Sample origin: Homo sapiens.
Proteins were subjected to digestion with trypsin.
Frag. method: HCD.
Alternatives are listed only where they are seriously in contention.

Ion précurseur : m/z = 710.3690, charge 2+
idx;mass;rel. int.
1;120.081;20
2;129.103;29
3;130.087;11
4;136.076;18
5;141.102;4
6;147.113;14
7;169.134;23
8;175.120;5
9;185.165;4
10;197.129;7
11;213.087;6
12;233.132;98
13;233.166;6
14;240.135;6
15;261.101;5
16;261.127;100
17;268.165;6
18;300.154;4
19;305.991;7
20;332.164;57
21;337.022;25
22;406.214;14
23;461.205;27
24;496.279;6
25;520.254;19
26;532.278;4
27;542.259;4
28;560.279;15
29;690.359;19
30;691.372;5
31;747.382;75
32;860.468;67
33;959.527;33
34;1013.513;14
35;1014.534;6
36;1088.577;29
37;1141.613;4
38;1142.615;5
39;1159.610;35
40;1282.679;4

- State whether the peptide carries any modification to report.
  Yes, it bears oxidation on M1 and carbamidomethylation on C11.

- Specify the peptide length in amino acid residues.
  A total of 13 residues.

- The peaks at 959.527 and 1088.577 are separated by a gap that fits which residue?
  The observed gap, 129.050, agrees with the residue mass of glutamate (E), 129.043.

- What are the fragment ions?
  147.11 y1+; 406.21 y3+; 520.25 y4+; 690.36 y6+; 747.38 y7+; 860.47 y8+; 959.53 y9+; 1088.58 y10+; 1159.61 y11+; 261.13 b2+; 332.16 b3+; 461.21 b4+; 560.28 b5+; 1014.53 b10+; 129.10 y1-H2O+; 130.09 y1-NH3+; 1141.61 y11-H2O+; 197.13 b2-CH4SO+; 268.17 b3-CH4SO+; 496.28 b5-CH4SO+; 542.26 b5-H2O+; 233.13 a2+; 532.28 a5+; 300.15 AEV internal; 1142.62 y11-H2O+ iso1

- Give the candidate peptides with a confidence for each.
  M(+15.99)LAEVLGGINC(+57.02)VK
ID confidence: very high
Other contenders: none

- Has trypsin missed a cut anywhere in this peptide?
  None present.